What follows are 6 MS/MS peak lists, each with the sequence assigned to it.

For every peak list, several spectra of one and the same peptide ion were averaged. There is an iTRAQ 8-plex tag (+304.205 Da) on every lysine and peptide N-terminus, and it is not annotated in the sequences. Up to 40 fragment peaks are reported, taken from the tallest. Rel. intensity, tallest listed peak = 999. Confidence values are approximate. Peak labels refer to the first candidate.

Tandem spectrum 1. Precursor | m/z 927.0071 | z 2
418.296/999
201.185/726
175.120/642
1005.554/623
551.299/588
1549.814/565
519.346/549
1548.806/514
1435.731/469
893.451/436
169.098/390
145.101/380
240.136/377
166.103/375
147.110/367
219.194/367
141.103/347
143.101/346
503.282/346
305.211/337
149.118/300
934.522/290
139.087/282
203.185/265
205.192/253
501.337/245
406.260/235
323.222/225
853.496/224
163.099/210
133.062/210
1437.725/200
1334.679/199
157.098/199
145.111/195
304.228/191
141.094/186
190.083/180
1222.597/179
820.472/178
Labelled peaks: 175.12 is y1, 305.21 is whole tag, 418.30 is b1, 501.34 is b2-H2O, 519.35 is b2, 551.30 is y4, 893.45 is y7, 1334.68 is y11, 1435.73 is y12
Likeliest peptide: LTIVNDQVDQTFR (probable, 90%)
Molecular formula: C74[13C]7H133N22[15N]O26; Source protein: Phosphoglucomutase (pgm, P36938); Protein's organism: Escherichia coli

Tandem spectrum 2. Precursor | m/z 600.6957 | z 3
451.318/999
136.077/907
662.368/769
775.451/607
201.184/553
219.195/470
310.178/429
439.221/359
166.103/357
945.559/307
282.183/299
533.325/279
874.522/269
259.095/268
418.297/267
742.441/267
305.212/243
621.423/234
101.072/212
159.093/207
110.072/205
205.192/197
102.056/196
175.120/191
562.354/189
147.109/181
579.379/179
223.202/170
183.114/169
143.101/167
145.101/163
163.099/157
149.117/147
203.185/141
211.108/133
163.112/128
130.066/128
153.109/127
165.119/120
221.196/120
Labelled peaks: 101.07 is imm. Q, 102.06 is imm. E, 136.08 is imm. Y, 305.21 is whole tag, 418.30 is b1, 451.32 is y1, 533.33 is b2, 562.35 is y2-NH3, 579.38 is y2, 662.37 is b3, 742.44 is y3, 775.45 is b4, 874.52 is b5, 945.56 is b6
Likeliest peptide: LN[Deamidated]EIVAIYQK (confident, 99%)
Molecular formula: C69[13C]14H138N18[15N]2O23; Source protein: Hydrogenase-2 large chain (hybC, P0ACE0); Protein's organism: Escherichia coli

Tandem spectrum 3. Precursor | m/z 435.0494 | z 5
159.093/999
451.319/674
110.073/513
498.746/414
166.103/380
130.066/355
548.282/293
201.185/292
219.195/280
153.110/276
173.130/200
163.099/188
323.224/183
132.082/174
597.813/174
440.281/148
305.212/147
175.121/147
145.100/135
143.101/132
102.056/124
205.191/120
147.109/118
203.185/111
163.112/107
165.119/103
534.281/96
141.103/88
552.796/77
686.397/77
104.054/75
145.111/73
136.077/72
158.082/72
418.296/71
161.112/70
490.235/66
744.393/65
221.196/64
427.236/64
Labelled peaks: 110.07 is imm. H, 159.09 is imm. W, 305.21 is whole tag, 451.32 is y1, 490.24 is b6-NH3^2+, 498.75 is b6^2+, 548.28 is b7^2+, 597.81 is b8^2+, 744.39 is b4
Likeliest peptide: TSNHHDVVLNWLK (probable, 90%)
Molecular formula: C84[13C]14H155N27[15N]2O26; Source protein: Peroxiredoxin Bcp (bcp, P0AE52); Protein's organism: Escherichia coli

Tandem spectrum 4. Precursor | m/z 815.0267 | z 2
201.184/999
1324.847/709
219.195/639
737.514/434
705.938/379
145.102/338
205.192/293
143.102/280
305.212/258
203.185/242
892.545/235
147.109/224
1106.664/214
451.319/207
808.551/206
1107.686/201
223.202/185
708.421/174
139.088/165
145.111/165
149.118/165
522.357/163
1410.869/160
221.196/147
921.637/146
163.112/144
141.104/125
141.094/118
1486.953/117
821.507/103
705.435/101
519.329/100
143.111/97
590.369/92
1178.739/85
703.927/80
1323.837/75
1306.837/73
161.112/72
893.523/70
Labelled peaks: 305.21 is whole tag, 451.32 is y1, 522.36 is y2, 708.42 is y4, 737.51 is b1, 808.55 is b2, 821.51 is y5, 892.55 is y6, 921.64 is b3, 1178.74 is b6
Likeliest peptide: KAIGEAK (confident, 99%)
Molecular formula: C52[13C]21H129N18[15N]3O19; Source protein: DNA protection during starvation protein (dps, P0ABT2); Protein's organism: Escherichia coli

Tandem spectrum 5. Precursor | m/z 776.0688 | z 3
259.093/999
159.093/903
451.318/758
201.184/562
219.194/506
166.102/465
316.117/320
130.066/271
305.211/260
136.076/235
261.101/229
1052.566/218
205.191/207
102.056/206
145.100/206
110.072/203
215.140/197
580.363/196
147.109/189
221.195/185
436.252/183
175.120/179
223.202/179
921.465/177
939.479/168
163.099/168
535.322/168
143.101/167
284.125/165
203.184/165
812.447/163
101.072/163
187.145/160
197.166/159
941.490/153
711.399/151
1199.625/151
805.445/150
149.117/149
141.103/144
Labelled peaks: 102.06 is imm. E, 159.09 is imm. W, 305.21 is whole tag, 436.25 is b1, 451.32 is y1, 535.32 is b2, 580.36 is y2, 711.40 is y3, 812.45 is y4, 921.47 is b6-H2O, 939.48 is b6, 941.49 is y5, 1052.57 is b7, 1199.63 is b8
Likeliest peptide: MVSSETLFWETMEK (confident, 99%)
Molecular formula: C90[13C]14H164N22[15N]2O31S2; Source protein: ATP phosphoribosyltransferase (hisG, P60757); Protein's organism: Escherichia coli

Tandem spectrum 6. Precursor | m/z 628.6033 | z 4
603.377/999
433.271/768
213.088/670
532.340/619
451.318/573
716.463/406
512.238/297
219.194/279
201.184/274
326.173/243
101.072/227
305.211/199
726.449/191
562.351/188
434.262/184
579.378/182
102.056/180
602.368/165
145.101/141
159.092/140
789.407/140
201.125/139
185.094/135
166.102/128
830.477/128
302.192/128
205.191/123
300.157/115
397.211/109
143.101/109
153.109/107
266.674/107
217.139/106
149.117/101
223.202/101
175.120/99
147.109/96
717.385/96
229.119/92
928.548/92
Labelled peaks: 101.07 is imm. Q, 102.06 is imm. E, 185.09 is int(PD-CO), 201.13 is int(DI-CO), 213.09 is int(PD), 229.12 is int(DI), 300.16 is int(DIA), 305.21 is whole tag, 326.17 is int(IPD), 397.21 is int(AIPD), 433.27 is b1, 451.32 is y1, 512.24 is int(PDIAD), 532.34 is b2, 562.35 is y2-NH3, 579.38 is y2, 603.38 is b3, 716.46 is b4, 726.45 is y3, 928.55 is b6
Likeliest peptide: QVAIPDIADLTSEQFQK (confident, 99%)
Molecular formula: C98[13C]14H183N27[15N]2O35; Source protein: Uncharacterized oxidoreductase YghA (yghA, P0AG84); Protein's organism: Escherichia coli

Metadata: Sample source (organism): Escherichia coli. For these spectra the fragmentation method was HCD.